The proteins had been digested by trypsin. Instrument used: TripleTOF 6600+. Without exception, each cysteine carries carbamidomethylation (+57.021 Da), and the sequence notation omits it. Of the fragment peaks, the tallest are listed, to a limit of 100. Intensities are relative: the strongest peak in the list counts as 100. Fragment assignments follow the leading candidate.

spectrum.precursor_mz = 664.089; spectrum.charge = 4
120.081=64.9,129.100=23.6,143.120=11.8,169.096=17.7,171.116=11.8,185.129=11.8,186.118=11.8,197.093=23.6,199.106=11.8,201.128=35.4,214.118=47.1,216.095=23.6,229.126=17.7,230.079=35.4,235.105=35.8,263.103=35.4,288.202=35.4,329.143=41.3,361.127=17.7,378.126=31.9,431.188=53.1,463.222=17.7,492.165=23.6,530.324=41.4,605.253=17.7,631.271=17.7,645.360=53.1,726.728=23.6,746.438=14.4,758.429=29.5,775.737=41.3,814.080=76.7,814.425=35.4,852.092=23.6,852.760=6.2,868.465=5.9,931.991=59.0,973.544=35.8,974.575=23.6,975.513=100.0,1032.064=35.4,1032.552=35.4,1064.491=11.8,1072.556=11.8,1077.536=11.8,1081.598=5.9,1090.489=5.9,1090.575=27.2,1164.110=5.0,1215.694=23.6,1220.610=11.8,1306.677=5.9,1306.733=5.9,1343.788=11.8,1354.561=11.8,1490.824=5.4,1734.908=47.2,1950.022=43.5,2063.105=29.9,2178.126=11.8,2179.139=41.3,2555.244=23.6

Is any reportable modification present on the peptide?
No reportable modification.

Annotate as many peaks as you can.
120.081  immonium F
197.093  b2-NH3
214.118  b2
263.103  int DF
288.202  y2
329.143  b3
378.126  int DFD
530.324  y4
645.360  y5
726.728  y18^3+
758.429  y6
775.737  y19^3+
814.080  y20^3+
852.092  y21^3+
931.991  y15^2+
975.513  y16^2+
1032.064  y17^2+
1215.694  y10
1220.610  y20^2+
1343.788  y11
1734.908  y14
1950.022  y16
2063.105  y17
2178.126  y18

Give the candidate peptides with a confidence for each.
VNDFDLSQEDFKEISKLDIELR (0.99)

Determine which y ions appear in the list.
y2, y4, y5, y6, y10, y11, y14, y15, y16, y17, y18, y19, y20 and y21.

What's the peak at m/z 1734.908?
Peak m/z 1734.908 -> y14: the last 14 residues (EDFKEISKLDIELR), charge 1+.

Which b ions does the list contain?
b2 and b3.